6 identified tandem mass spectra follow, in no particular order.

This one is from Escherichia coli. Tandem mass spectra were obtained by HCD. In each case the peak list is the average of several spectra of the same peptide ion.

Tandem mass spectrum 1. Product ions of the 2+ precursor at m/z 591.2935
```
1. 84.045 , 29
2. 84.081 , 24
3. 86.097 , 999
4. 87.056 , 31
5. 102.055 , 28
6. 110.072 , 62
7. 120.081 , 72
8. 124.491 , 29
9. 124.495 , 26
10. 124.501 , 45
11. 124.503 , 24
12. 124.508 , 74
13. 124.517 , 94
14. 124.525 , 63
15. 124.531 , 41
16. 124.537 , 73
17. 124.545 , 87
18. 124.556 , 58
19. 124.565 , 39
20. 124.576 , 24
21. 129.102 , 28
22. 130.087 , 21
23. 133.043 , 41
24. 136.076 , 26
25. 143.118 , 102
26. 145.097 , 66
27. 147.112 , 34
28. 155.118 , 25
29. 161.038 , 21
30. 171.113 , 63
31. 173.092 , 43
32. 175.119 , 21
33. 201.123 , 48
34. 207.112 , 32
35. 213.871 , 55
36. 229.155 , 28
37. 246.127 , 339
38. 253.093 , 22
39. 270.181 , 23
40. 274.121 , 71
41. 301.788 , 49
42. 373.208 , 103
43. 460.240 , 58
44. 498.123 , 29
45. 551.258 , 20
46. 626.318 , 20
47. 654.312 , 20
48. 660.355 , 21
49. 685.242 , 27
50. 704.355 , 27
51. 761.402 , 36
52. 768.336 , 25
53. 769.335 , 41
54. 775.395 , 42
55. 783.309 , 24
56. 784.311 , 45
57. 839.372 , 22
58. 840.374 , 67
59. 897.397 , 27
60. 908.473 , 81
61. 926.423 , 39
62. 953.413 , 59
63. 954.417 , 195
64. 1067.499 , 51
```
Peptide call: TASFAEIESAR (confidence 90%)
Explained intensity: 32%
Cleavages seen: 4 of 10
Fragment assignments: 175.12 y(1), 704.36 y(6), 775.40 y(7), 173.09 b(2), 145.10 a(2), 84.05 imm. E-H2O, 86.10 imm. L/I, 102.06 imm. E, 120.08 imm. F

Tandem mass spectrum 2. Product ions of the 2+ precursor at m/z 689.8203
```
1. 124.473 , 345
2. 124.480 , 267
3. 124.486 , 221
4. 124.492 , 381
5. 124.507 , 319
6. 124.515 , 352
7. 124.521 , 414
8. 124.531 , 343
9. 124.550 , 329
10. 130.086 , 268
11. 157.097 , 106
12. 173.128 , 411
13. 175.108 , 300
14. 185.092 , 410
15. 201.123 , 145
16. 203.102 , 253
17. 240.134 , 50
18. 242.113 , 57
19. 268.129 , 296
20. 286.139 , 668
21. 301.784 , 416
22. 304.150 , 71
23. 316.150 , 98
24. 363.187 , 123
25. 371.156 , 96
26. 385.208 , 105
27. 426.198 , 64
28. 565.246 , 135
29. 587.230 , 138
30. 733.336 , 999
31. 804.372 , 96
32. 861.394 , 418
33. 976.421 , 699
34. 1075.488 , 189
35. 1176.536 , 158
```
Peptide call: TTTVDGAPASDTDK (confidence 99%)
Explained intensity: 60%
Cleavages seen: 8 of 13
Fragment assignments: 363.19 y(3), 565.25 y(5), 733.34 y(7), 804.37 y(8), 861.39 y(9), 976.42 y(10), 1075.49 y(11), 1176.54 y(12), 203.10 b(2), 304.15 b(3), 130.09 y(1)-NH3, 185.09 b(2)-H2O, 286.14 b(3)-H2O, 385.21 b(4)-H2O, 175.11 a(2), 173.13 internal-TV-CO, 201.12 internal-TV, 240.13 internal-APA, 316.15 internal-TVD, 371.16 internal-PASD, 587.23 internal-PASDTD

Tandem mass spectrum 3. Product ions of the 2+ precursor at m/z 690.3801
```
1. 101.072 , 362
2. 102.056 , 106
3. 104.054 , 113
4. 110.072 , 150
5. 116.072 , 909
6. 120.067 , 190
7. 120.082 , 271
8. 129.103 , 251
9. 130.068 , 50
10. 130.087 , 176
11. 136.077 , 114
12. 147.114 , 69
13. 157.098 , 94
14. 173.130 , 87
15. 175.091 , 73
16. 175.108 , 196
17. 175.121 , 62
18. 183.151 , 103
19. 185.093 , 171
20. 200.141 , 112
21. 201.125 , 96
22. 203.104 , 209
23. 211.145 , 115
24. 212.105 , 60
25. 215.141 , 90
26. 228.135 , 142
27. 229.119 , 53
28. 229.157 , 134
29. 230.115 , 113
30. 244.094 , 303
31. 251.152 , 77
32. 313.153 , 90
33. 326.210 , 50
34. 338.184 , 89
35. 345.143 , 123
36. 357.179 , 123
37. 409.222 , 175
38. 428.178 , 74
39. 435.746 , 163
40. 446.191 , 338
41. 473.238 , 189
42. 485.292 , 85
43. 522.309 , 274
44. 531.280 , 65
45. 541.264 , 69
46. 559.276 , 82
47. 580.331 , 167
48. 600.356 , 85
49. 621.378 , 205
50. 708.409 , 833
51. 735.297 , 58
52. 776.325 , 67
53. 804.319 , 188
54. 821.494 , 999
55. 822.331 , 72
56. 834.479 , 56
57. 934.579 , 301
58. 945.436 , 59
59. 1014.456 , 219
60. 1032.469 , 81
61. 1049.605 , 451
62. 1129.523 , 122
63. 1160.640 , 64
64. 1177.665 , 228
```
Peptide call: TTQDILSVIARY (confidence 99%)
Explained intensity: 58%
Cleavages seen: 9 of 11
Fragment assignments: 338.18 y(2), 409.22 y(3), 522.31 y(4), 621.38 y(5), 708.41 y(6), 821.49 y(7), 934.58 y(8), 1049.61 y(9), 1177.67 y(10), 203.10 b(2), 446.19 b(4), 559.28 b(5), 1160.64 y(10)-NH3, 580.33 y(10)-H2O^2+, 185.09 b(2)-H2O, 313.15 b(3)-H2O, 428.18 b(4)-H2O, 541.26 b(5)-H2O, 175.11 a(2), 531.28 a(5), 173.13 internal-LS-CO, 201.13 internal-LS, 212.11 internal-TQ-H2O, 229.12 internal-DI, 230.12 internal-TQ, 244.09 internal-QD, 345.14 internal-TQD, 357.18 internal-QDI, 101.07 imm. Q, 136.08 imm. Y

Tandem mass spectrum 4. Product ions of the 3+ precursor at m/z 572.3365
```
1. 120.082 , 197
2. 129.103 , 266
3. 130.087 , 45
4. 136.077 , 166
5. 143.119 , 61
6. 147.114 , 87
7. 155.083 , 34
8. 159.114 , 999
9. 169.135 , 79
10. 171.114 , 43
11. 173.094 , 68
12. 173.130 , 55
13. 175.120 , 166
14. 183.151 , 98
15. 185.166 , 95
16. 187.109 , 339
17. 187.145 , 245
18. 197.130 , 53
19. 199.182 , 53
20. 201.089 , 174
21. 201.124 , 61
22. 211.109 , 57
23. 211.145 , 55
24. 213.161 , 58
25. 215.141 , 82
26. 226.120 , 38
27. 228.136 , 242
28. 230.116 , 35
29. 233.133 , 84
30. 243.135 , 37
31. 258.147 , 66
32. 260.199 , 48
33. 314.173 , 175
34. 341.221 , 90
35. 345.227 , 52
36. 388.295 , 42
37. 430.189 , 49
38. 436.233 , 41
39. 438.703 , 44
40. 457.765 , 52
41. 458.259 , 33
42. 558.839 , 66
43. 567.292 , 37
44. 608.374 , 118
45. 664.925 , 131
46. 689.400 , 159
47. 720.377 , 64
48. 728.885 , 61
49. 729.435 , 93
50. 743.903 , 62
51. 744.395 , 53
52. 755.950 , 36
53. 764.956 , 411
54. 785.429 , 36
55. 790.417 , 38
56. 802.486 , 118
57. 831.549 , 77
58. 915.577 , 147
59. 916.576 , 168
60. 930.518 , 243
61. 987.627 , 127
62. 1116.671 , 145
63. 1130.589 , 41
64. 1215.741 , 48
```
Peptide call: SVAELVEGVSKLDKLK (confidence 99%)
Explained intensity: 51%
Cleavages seen: 8 of 15
Fragment assignments: 147.11 y(1), 260.20 y(2), 388.30 y(3), 987.63 y(9), 1116.67 y(10), 558.84 y(10)^2+, 1215.74 y(11), 608.37 y(11)^2+, 729.44 y(13)^2+, 764.96 y(14)^2+, 187.11 b(2), 258.15 b(3), 129.10 y(1)-H2O, 130.09 y(1)-NH3, 755.95 y(14)-H2O^2+, 159.11 a(2), 143.12 internal-VA-CO, 171.11 internal-VA, 173.09 internal-AE-CO, 185.17 internal-LV-CO, 201.09 internal-AE, 213.16 internal-LV, 215.14 internal-EL-CO, 243.14 internal-EL, 314.17 internal-AEL

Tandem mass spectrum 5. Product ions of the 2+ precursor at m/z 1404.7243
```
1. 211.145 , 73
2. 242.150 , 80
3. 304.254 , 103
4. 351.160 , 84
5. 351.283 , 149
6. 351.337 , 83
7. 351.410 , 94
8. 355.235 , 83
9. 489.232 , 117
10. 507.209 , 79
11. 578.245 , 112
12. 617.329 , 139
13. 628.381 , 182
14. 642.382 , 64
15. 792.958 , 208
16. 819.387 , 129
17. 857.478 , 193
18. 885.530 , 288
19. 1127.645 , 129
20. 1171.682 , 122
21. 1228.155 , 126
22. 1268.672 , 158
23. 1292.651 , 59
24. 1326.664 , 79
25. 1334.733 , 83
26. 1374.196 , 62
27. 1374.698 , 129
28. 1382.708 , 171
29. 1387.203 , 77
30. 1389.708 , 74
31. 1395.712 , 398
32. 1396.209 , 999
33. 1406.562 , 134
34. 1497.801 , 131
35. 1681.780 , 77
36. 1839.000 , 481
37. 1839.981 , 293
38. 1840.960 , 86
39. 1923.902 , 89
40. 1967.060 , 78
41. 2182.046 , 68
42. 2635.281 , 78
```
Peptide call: (+42.01)-TESFAQLFEESLKEIETRPGSIVR (confidence 90%)
Explained intensity: 48%
Cleavages seen: 9 of 23
Fragment assignments: 628.38 y(6), 885.53 y(8), 1127.65 y(10), 792.96 y(14)^2+, 857.48 y(15)^2+, 1268.67 y(22)^2+, 507.21 b(4), 578.25 b(5), 819.39 b(7), 1681.78 b(14), 1923.90 b(16), 1395.71 p-H2O^2+, 1396.21 p-NH3^2+, 242.15 internal-QL

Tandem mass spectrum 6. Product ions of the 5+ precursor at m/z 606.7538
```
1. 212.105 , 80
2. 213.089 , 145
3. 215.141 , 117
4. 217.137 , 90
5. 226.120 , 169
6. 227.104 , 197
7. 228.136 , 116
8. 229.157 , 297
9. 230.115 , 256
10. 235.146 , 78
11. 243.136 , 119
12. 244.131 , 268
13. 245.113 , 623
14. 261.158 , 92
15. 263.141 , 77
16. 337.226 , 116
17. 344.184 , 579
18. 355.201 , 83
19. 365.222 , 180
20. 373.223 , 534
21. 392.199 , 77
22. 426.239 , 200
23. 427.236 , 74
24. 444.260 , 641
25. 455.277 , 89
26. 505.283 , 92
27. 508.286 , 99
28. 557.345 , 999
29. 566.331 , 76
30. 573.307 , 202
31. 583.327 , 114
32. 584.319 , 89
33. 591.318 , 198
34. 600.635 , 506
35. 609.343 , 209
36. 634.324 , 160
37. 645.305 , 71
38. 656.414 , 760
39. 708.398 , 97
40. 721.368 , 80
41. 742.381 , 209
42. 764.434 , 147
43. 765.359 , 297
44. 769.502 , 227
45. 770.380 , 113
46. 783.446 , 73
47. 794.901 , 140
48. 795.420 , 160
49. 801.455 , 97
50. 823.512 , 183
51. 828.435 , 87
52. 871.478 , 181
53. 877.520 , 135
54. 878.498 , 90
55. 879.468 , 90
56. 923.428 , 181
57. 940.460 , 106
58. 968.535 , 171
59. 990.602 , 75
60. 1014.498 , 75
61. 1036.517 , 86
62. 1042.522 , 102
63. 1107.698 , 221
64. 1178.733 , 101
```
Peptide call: TAAFSLPLLQNLDPELKAPQILVLAPTR (confidence 90%)
Explained intensity: 45%
Cleavages seen: 11 of 27
Fragment assignments: 373.22 y(3), 444.26 y(4), 557.35 y(5), 656.41 y(6), 769.50 y(7), 1107.70 y(10), 1178.73 y(11), 823.51 y(15)^2+, 244.13 b(3), 591.32 b(6), 801.46 b(8), 427.24 y(4)-NH3, 226.12 b(3)-H2O, 573.31 b(6)-H2O, 783.45 b(8)-H2O, 213.09 internal-DP, 215.14 internal-EL-CO, 227.10 internal-PE, 228.14 internal-NL, 243.14 internal-EL, 566.33 internal-PLLQN